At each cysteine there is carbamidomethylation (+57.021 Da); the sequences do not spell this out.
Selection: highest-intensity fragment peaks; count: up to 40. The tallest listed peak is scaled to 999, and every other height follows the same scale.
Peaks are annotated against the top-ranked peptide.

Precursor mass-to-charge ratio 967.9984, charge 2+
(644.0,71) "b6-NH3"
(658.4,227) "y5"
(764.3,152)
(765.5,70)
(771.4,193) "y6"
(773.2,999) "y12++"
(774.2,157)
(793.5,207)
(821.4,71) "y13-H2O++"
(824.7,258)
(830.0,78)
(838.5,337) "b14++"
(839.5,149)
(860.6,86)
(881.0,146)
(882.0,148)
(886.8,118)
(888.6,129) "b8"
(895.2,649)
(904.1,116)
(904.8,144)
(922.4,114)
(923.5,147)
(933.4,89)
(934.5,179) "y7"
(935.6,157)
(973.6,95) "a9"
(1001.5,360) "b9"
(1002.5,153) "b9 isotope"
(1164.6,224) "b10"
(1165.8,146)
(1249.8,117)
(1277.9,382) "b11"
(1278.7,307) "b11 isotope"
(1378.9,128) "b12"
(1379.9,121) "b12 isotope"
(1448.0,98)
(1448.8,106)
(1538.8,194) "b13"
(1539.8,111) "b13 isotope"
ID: FAGDNRNLIYITCHLK
Posterior probability: 99%
Other contenders: n/a
PTMs: only the fixed ones
Formula: C86H135N25O24S
Bond coverage: 8 of 15
From protein: Zona pellucida sperm-binding protein 3 (ZP3, P79762)
Position in protein: 283-298
Measured neutral mass: 1933.982 Da
Stretches of unproven order: F1-D4, N5-L8, L15-K16

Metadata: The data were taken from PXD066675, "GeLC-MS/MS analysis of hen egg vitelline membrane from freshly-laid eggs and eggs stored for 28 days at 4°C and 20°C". Source species: Gallus gallus. The peptides result from digestion with trypsin. Data acquired on LTQ Orbitrap Velos. Fragment m/z values are accurate only to about 0.5.